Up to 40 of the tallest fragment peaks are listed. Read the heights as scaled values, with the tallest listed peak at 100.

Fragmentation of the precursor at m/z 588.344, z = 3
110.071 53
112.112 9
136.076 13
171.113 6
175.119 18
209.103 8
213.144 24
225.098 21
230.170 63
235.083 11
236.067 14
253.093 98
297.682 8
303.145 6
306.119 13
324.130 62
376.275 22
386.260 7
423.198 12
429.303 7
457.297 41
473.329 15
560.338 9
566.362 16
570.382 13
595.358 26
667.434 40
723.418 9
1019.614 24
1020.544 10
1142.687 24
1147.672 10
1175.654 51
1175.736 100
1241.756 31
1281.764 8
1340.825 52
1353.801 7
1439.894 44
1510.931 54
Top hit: DHAVVVGVYRPPPK[TMT6plex] (prob. 0.99)
Elemental formula: C79[13C]4H132N21[15N]O20
Calculated monoisotopic mass: 1762.0093 Da
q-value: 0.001
Protein: rRNA 2'-O-methyltransferase fibrillarin (FBL, P22087)
Protein's organism: Homo sapiens
Peaks accounted for: {"376.275": "y_1", "473.329": "y_2", "570.382": "y_3", "667.434": "y_4", "1142.687": "y_8", "1241.756": "y_9", "1340.825": "y_10", "1439.894": "y_11", "1510.931": "y_12", "253.093": "b_2", "324.130": "b_3", "423.198": "b_4", "235.083": "b_2-H2O", "306.119": "b_3-H2O", "225.098": "a_2", "171.113": "int. AV", "209.103": "int. HA", "110.071": "immonium H", "136.076": "immonium Y", "230.170": "cleaved tag"}

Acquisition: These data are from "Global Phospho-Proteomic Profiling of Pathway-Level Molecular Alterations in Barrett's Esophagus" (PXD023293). The sample was obtained from Homo sapiens. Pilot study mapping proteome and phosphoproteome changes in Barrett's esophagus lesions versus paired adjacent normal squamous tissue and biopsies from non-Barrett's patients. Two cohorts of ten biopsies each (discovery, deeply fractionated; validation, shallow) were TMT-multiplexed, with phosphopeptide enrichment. Recorded for this sample: material: esophageal biopsy; multiplexed: Barrett's esophagus, paired adjacent normal and non-Barrett's control biopsies. Digestion of the proteins employed trypsin. The experiment used Q Exactive HF-X as its mass spectrometer. The peak lists were processed by MaxQuant, which moves fragments of known charge to their 1+ m/z.